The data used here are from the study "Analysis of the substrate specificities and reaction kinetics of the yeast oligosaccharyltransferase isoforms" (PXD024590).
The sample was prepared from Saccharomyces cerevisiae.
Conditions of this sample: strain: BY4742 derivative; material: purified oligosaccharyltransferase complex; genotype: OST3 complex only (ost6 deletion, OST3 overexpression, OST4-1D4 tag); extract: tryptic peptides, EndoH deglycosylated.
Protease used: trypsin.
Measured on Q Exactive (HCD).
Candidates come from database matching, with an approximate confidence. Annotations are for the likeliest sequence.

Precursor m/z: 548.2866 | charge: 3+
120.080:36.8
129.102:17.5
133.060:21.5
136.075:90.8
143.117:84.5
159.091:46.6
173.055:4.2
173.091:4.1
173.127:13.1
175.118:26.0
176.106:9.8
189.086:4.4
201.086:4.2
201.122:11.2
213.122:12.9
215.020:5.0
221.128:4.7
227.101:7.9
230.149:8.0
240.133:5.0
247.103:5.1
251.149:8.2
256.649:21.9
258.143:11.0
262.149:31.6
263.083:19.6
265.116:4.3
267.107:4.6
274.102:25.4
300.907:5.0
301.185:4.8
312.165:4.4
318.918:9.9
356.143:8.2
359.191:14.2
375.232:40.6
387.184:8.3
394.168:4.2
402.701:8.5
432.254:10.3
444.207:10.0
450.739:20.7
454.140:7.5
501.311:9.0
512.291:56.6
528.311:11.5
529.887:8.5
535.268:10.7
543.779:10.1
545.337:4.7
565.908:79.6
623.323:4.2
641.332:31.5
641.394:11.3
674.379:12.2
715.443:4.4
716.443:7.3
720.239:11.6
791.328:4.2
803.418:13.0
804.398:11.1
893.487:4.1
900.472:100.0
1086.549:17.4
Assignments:
143.117 a1
159.091 imm. W
175.118 y1
230.149 a2
240.133 b2-H2O
258.143 b2
274.102 SEG internal
356.143 PEE internal
359.191 a3
387.184 b3
432.254 y3
444.207 b4
450.739 y7^2+
528.311 y4-NH3
535.268 y8-NH3^2+
543.779 y8^2+
545.337 y4
674.379 y5
803.418 y6
900.472 y7
1086.549 y8
Best match: [+57.0215]-ISEGIWPEEIKER
Estimated probability: 65%
Lower-ranked matches: ISE[+57.0215]GIWPEEIKER, probability 5%
Too few site-determining ions to place the modification firmly.